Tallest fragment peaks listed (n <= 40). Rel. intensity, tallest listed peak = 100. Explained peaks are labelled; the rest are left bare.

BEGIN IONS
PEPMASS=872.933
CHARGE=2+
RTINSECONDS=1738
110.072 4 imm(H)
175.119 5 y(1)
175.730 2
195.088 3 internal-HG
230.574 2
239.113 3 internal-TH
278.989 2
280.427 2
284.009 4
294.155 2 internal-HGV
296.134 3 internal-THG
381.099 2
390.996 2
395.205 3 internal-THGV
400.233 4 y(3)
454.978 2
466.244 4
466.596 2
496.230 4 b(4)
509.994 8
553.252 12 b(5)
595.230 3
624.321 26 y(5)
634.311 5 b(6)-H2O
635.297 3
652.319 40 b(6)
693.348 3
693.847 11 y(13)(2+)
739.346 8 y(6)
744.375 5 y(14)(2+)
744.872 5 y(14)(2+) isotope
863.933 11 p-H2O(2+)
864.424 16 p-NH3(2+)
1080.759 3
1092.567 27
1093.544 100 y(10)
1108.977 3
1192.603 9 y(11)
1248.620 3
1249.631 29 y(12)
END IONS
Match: WATHGVPSAVN[+0.9840]SHPQR
Match confidence: almost certain
Chemical formula: C76H113N25O23
Calculated mass: 1743.8441 Da
Intensity explained: 80%
Cleavages seen: 9 of 15
From protein: Glutamine--fructose-6-phosphate aminotransferase [isomerizing] 2 (GFPT2, O94808)
Location: 93-108
Taxon: Homo sapiens
Precursor neutral mass: 1743.851 Da
Order not shown by the fragments: W1-A2, P7-V10, S12-H13, P14-Q15

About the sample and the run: Sample organism: Homo sapiens. The protease used was trypsin. Peptides were fragmented with HCD.